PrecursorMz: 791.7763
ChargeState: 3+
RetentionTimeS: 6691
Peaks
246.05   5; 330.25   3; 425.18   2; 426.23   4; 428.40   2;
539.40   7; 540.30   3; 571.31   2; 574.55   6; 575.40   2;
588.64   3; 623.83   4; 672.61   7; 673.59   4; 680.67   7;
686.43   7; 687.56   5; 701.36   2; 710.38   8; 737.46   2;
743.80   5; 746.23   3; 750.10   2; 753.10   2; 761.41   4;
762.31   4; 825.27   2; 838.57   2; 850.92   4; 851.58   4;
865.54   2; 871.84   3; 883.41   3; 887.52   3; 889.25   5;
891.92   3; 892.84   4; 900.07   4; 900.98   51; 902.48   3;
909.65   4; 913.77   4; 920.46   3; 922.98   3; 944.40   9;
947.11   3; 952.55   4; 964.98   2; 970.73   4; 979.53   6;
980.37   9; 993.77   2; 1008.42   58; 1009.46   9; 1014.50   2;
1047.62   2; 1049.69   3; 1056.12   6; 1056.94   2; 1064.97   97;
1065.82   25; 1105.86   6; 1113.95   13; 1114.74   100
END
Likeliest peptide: DRIGESKYLLALNNLVSAGIVQ, probability 99%
PTMs: none
Molecular formula: C105H177N29O33
Calculated mass: 2372.3064 Da
Share of listed intensity explained: 42%
Cleavages seen: 6 of 21
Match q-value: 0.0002
Protein match: Methionine aminopeptidase 2 (fma2, O60085)
Position in protein: 369-390
Species: Schizosaccharomyces pombe
Neutral mass: 2372.307 Da
Stretches of unproven order: D1-E5, S6-L12, N13-V16, A18-G19, V21-Q22
Peak assignments: y6 (574.55); b5 (571.31); b12^2 (680.67); b17^2 (944.40); b19^2 +AG (1008.42); b20^2 +I (1064.97); b20^3 (710.38); b16^2 or y9 (900.98); y6 13C (575.40)

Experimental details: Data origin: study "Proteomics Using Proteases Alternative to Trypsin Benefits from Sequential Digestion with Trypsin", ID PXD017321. Organism of origin: Schizosaccharomyces pombe OY26. Conditions of this sample: strain: oy26; material: whole cell lysate; extract: in-gel digest with AspN. Enzymatic digestion was performed using Asp-N. Instrument used: LTQ Orbitrap Elite. Fragmentation used: CID. Fragments were measured at unit resolution, so match them within 0.5 m/z.